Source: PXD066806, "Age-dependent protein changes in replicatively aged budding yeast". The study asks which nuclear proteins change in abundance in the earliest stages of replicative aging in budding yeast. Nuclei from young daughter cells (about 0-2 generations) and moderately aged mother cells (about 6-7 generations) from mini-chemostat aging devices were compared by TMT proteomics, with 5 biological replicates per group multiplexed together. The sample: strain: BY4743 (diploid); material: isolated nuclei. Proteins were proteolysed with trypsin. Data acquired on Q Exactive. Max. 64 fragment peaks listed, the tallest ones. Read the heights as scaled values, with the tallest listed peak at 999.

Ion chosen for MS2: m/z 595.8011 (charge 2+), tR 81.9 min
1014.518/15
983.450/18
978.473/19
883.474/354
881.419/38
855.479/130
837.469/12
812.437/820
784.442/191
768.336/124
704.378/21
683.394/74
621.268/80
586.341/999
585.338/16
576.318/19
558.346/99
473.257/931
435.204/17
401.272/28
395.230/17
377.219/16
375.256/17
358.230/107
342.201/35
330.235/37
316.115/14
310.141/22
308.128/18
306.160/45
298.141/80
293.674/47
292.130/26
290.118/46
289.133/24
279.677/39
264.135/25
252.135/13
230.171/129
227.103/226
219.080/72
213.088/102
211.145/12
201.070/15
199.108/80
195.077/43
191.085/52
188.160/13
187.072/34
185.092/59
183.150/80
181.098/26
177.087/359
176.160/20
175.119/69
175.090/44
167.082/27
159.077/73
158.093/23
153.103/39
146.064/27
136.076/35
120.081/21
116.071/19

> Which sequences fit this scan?
#1 [TMT6plex]-QDLPEAMSA, probability 0.99

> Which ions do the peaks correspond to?
y2-H2O 159.077; y2 177.087; internal-LP-CO 183.150; internal-MS-CO 191.085; internal-PE-CO 199.108; internal-MS-H2O 201.070; internal-LP 211.145; internal-MS 219.080; internal-PE 227.103; tag ion 230.171; y3-H2O 290.118; internal-PEA 298.141; y3 308.128; a1 330.235; b1 358.230; b2 473.257; a3 558.346; b3 586.341; b4 683.394; a5 784.442; b5 812.437; a6 855.479; b6 883.474; b7 1014.518

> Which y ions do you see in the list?
y2 and y3.

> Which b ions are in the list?
b1, b2, b3, b4, b5, b6 and b7.

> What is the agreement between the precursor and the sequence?
A theoretical m/z of 595.7999 puts the error at +2.1 ppm.